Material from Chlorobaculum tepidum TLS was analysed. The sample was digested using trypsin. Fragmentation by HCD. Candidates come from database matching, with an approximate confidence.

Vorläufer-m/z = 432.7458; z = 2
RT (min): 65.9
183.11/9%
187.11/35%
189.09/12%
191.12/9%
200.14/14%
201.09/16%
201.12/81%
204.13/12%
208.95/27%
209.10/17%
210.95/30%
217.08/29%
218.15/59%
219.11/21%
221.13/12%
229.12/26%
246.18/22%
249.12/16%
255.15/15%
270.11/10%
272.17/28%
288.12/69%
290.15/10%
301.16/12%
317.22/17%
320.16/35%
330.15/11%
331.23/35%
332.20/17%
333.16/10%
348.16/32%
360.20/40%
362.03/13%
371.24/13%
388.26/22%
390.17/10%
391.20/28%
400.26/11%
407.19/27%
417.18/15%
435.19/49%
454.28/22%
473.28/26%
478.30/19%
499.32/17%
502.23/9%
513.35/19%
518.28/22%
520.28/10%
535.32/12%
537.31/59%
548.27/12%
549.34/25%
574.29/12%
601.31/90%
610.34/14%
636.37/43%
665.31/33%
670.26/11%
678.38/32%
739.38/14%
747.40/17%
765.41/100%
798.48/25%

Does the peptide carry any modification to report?
No.

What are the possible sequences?
VETFAAVK
Certainty: very high, 98%
Runners-up: nothing close

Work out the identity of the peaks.
a2	201.12
b2	229.12
y2	246.18
int(FAA)	290.15
y3	317.22
int(TFA)	320.16
y4	388.26
int(TFAA)	391.20
a5	520.28
y5	535.32
b5	548.27
y6	636.37
y7-H2O	747.40
y7	765.41
Another precursor seems to contribute: SIM(ox)M(ox)VPR, 2+, precursor 433.22. Ions: y2 272.17, b3 348.16, y3 371.24, y4 518.28, y5 665.31